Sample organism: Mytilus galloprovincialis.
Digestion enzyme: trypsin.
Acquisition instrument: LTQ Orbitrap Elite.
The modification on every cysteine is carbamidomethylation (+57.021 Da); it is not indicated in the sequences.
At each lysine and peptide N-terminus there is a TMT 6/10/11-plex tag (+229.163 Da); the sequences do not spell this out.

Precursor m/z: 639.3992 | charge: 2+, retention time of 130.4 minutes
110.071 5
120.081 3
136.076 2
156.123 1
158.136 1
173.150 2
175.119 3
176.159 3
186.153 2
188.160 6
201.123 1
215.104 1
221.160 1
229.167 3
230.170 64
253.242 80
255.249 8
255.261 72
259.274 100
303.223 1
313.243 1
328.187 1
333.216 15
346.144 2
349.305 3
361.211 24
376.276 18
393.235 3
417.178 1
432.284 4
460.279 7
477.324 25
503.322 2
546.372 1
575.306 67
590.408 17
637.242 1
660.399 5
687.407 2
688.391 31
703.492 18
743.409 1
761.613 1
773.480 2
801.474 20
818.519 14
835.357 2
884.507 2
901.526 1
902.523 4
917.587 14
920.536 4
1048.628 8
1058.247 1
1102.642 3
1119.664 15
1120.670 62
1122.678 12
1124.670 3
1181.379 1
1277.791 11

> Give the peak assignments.
376.276 y1, 477.324 y2, 590.408 y3, 703.492 y4, 818.519 y5, 917.587 y6, 361.211 b1, 460.279 b2, 575.306 b3, 688.391 b4, 801.474 b5, 902.523 b6, 884.507 b6-H2O, 333.216 a1, 432.284 a2, 660.399 a4, 773.480 a5, 1277.791 prec, 328.187 internal VDI, 230.170 whole tag

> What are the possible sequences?
MVDIITK
Match confidence: high
Alternatives: none in contention

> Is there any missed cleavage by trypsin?
No missed sites.

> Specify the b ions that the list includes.
b1, b2, b3, b4, b5 and b6.

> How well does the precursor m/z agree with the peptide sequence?
The mass error is +0.6 ppm, as the calculated m/z is 639.3988.

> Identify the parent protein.
Small ribosomal subunit protein eS1 (MGAL_10B057105, A0A8B6CX88), residues 151 to 157.